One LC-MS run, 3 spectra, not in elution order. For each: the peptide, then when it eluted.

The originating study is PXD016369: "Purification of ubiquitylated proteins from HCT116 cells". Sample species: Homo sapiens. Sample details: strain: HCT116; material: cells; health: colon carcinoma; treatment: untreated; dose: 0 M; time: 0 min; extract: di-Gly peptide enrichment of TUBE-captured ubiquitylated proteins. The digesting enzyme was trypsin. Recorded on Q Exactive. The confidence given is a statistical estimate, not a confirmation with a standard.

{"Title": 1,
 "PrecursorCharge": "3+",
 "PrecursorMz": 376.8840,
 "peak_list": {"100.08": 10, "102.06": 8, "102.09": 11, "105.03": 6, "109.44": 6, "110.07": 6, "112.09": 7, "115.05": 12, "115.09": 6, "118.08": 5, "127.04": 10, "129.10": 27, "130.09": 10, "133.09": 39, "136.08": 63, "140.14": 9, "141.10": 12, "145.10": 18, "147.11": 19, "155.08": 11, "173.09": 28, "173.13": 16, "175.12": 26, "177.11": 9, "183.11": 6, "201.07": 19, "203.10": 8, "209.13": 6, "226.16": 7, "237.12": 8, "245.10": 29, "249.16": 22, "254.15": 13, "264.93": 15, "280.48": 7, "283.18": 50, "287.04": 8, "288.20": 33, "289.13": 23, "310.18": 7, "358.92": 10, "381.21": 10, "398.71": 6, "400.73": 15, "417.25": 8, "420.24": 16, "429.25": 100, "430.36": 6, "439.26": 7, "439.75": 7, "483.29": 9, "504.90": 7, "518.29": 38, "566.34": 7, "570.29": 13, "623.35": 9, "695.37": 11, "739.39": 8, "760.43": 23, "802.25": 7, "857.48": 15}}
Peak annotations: 175.12 y1, 288.20 y2, 417.25 y3, 209.13 y3(2+), 518.29 y4, 760.43 y5, 857.48 y6, 429.25 y6(2+), 173.09 b2, 420.24 y6-H2O(2+), 155.08 b2-H2O, 254.15 b3-H2O, 695.37 b6-NH3, 145.10 a2, 439.26 int. VPK(+114.04), 570.29 int. PK(+114.04)TE, 102.06 E immonium, 112.09 R-NH3 immonium
Best match: ATVPK(+114.04)TEIR (very high, 99%)
tR = 52.4 min

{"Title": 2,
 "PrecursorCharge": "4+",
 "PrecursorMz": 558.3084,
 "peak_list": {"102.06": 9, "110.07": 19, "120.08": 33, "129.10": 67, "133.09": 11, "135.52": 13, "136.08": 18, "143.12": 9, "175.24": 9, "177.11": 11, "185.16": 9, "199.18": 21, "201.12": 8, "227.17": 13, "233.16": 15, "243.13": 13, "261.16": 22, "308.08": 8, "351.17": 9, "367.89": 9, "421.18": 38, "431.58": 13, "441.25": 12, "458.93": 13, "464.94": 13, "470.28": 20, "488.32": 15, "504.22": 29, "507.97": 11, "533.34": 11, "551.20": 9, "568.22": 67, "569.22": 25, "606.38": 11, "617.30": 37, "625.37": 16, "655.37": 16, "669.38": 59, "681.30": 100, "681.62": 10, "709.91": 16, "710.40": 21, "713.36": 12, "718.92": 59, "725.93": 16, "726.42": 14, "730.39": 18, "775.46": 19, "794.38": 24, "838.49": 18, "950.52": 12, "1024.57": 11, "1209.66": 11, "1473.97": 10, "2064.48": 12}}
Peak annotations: 261.16 y2, 421.18 y3, 568.22 y4, 681.30 y5, 794.38 y6, 488.32 b4, 625.37 b5, 838.49 b7, 669.38 b11(2+), 718.92 b12(2+), 775.46 b13(2+), 129.10 y1-H2O, 504.22 y4-CH4SO, 551.20 y4-NH3, 617.30 y5-CH4SO, 730.39 y6-CH4SO, 709.91 b12-H2O(2+), 710.40 b12-NH3(2+), 199.18 int. LL-CO, 227.17 int. LL, 243.13 int. EL, 351.17 int. VHN, 102.06 E immonium, 110.07 H immonium, 120.08 F immonium
Best match: KFLVHNVKELEVLLM(+15.99)C(+57.02)NK (very high, 99%)
tR = 89.7 min

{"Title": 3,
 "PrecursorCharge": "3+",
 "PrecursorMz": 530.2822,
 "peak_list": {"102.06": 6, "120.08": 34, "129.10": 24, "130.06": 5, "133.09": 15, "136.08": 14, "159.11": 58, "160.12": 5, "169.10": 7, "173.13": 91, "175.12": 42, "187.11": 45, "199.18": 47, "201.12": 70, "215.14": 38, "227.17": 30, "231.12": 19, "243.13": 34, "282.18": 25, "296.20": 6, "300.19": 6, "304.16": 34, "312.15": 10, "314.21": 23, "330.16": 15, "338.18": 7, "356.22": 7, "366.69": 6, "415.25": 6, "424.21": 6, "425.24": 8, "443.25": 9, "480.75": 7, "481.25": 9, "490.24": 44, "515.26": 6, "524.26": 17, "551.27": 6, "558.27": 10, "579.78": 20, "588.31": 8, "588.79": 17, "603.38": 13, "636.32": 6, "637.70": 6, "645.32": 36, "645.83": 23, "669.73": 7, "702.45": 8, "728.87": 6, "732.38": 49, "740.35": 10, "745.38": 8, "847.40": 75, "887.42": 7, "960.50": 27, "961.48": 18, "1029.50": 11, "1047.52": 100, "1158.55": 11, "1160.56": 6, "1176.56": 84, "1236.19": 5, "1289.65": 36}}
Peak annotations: 175.12 y1, 304.16 y2, 490.24 y3, 732.38 y4, 366.69 y4(2+), 847.40 y5, 424.21 y5(2+), 960.50 y6, 480.75 y6(2+), 1047.52 y7, 524.26 y7(2+), 1176.56 y8, 588.79 y8(2+), 1289.65 y9, 645.32 y9(2+), 745.38 y11(2+), 187.11 b2, 300.19 b3, 515.26 y7-H2O(2+), 1158.55 y8-H2O, 579.78 y8-H2O(2+), 636.32 y9-H2O(2+), 169.10 b2-H2O, 282.18 b3-H2O, 159.11 a2, 173.13 int. SI-CO, 199.18 int. IL-CO, 201.12 int. SI, 215.14 int. LE-CO, 227.17 int. IL, 243.13 int. LE, 296.20 int. SIL-H2O, 312.15 int. LES-H2O, 314.21 int. SIL, 330.16 int. LES, 356.22 int. ILE, 443.25 int. SILE, 558.27 int. K(+114.04)WE, 102.06 E immonium, 160.12 a2 M+1
Best match: VSILESLDK(+114.04)WER (very high, 99%)
tR = 93.5 min